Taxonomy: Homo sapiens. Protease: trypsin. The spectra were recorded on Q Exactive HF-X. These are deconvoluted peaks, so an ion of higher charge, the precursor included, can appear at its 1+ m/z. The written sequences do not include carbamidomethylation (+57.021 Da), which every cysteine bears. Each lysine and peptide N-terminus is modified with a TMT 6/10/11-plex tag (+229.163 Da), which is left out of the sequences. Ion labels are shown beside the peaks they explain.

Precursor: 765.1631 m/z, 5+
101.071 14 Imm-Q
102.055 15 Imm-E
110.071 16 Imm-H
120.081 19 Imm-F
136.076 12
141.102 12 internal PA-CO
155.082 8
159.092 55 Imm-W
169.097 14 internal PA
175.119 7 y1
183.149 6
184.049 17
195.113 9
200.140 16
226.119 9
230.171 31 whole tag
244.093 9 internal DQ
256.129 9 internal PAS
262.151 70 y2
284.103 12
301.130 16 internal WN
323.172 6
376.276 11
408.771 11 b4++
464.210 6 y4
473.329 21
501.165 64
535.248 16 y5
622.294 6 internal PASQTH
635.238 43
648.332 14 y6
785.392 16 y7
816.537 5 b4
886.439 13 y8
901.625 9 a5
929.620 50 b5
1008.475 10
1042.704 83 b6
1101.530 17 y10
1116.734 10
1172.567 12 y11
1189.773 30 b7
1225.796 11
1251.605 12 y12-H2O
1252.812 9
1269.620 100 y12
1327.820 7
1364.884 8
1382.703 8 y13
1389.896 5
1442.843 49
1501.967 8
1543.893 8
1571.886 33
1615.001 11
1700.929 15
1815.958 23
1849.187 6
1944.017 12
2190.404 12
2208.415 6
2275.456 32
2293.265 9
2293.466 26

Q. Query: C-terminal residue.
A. Arginine (R)

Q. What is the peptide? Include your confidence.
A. KASALLFS[Phospho]S[Phospho]DEEDQWNIPASQTHLASDSR 0.99

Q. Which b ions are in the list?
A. b4, b5, b6 and b7.